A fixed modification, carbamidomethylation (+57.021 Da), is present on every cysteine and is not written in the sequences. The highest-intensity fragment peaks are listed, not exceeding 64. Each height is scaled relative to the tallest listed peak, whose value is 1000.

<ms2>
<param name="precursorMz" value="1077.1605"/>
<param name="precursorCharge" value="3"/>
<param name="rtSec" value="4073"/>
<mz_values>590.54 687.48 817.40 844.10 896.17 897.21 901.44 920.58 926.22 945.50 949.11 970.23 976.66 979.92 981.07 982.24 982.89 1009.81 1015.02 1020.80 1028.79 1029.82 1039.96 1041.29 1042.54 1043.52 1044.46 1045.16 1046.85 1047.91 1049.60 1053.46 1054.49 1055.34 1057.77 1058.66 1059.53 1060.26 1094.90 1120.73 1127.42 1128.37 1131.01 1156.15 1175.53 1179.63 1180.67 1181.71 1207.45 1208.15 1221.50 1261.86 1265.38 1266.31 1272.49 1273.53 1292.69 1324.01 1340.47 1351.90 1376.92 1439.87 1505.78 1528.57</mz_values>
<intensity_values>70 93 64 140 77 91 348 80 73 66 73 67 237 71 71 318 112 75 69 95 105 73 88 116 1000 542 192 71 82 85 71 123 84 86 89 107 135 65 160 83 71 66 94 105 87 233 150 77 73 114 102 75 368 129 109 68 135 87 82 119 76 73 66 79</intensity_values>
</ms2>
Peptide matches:
1) VADQDGDSMATREELTAFLHPEEFPHMR	almost certain
Calculated mass: 3228.4604 Da | Measured neutral mass: 3228.460 Da
Annotation: y9++ at 590.54, y5+ at 687.48, y21+++ at 844.10, b17++ at 896.17, y23+++ or b9-H2O+ at 901.44, y7+ at 945.50, y25+++ at 982.24, y26+++ at 1020.80, y8+ at 1042.54, y8+ iso1 at 1043.52, b20++ at 1094.90, y18++ at 1120.73, y19++ at 1156.15, y9+ at 1179.63, y9+ iso1 at 1180.67, b22++ at 1207.45, y20++ at 1221.50, y21++ at 1265.38, b23++ at 1272.49, y10+ at 1292.69, y11+ at 1439.87, b14+ at 1505.78, b27++ at 1528.57

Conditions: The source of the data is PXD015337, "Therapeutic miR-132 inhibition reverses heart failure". The sample was prepared from Rattus norvegicus. Sample conditions: material: neonatal rat cardiomyocytes, membrane protein fraction. Protease for the digest: trypsin. Instrument for these spectra: Orbitrap Fusion Lumos. MS2 resolution: low (0.5 m/z tolerance).